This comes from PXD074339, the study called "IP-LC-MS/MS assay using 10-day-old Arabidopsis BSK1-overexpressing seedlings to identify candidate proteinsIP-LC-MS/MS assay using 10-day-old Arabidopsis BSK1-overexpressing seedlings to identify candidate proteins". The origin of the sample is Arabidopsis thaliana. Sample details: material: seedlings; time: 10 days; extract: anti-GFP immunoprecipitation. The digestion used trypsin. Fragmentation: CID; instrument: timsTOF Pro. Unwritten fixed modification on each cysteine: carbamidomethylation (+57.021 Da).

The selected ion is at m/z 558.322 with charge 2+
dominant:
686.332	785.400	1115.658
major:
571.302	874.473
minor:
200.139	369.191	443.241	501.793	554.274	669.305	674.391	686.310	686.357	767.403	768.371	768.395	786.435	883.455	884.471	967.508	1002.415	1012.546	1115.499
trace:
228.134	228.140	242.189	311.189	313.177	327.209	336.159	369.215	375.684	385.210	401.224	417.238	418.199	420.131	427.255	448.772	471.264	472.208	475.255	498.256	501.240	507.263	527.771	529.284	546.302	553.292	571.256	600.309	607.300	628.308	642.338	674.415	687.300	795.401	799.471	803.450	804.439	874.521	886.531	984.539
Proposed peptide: LKAEKEAAAGK
Probability correct: 0.75
Runners-up: other (confidence 0.25)
Assignments: 785.400: y(8)-H2O | 874.473: y(9) | 674.391: y(7) | 984.539: y(10)-H2O | 417.238: y(5) | 242.189: b(2)